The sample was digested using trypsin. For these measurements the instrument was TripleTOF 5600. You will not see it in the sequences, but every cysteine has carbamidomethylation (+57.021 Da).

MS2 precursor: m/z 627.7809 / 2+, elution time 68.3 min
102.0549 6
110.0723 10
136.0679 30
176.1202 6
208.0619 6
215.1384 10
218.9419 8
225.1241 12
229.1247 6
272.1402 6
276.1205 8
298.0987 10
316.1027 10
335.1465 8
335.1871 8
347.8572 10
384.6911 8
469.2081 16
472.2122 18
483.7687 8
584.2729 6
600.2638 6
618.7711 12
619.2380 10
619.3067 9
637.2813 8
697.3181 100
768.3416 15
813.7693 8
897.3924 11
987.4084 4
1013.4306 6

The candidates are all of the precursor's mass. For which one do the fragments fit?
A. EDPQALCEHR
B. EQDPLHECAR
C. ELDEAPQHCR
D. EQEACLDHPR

(C)
Series b and y, matched ions: 0 for A, 0 for B, 6 for C and 0 for D.

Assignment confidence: 0.99
Fragment annotation: y2 at 335.15, y3 at 472.21, y4 at 600.26, y5 at 697.32, y6 at 768.34, y7 at 897.39, b2-18 at 225.12, b6-18 at 637.28, a1 at 102.05, a2 at 215.14, prec-18^2 at 618.77, immonium H at 110.07